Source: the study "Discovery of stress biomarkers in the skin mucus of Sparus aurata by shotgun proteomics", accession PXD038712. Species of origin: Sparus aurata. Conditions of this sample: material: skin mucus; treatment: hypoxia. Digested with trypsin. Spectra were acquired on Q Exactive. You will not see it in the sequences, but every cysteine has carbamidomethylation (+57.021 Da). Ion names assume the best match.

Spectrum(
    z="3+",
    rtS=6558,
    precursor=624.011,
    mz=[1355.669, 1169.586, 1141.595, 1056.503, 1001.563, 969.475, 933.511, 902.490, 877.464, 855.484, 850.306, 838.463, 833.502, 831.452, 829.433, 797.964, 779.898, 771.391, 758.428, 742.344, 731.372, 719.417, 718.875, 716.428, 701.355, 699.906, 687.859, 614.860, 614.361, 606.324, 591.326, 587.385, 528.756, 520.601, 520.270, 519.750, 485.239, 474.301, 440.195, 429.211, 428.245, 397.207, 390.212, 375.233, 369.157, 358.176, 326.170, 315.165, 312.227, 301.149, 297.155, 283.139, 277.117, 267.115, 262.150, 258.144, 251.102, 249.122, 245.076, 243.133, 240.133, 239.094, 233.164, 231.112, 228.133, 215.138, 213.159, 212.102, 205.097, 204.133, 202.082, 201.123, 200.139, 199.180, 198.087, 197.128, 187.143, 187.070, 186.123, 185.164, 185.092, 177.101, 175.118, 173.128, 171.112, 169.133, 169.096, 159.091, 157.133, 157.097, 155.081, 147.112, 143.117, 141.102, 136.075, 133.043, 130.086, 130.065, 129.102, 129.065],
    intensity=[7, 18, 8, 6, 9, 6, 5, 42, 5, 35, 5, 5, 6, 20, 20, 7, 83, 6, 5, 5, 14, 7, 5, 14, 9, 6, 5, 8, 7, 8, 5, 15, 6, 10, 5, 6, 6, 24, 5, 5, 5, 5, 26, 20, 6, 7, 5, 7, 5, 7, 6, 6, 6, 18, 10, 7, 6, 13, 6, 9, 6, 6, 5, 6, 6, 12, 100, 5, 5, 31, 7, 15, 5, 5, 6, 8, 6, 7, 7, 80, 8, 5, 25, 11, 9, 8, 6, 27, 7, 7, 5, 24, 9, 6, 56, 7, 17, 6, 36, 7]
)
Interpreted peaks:
- y1 +K, 147.11
- y2 +G, 204.13
- y3 +W, 390.21
- y12(2+), 687.86
- y13(2+) +S, 731.37
- y14(2+) +P, 779.90
- y14(3+), 520.27
- y15(2+) +V, 829.43
- b2 +VL, 213.16
- b3 +V, 312.23
- y1-H2O, 129.10
- y1-NH3, 130.09
- y2-H2O, 186.12
- y14-NH3(2+), 771.39
- y16-NH3(2+), 877.46
- a2, 185.16
- int. LNS-H2O, 297.16
- int. LNS, 315.17
- immonium W, 159.09
- y14(3+) 13C, 520.60
Possible identities:
#1 VLVPSTDRNALNSLWGK (confidence 90%)
Molecular formula: C83H136N24O25
Share of listed intensity explained: 41%
Cleavages seen: 7 of 16
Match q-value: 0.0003
Order taken from the database: V1-L2, T6-L14
Probable co-eluting peptide: NSVGADCYVADELVLSR [z=3] - y1 175.12, b2 202.08, y2 262.15, b3 301.15, y3 375.23, b5 429.21, y4 474.30, y5 587.39, y6 716.43, y7 831.45, y8 902.49, y9 1001.56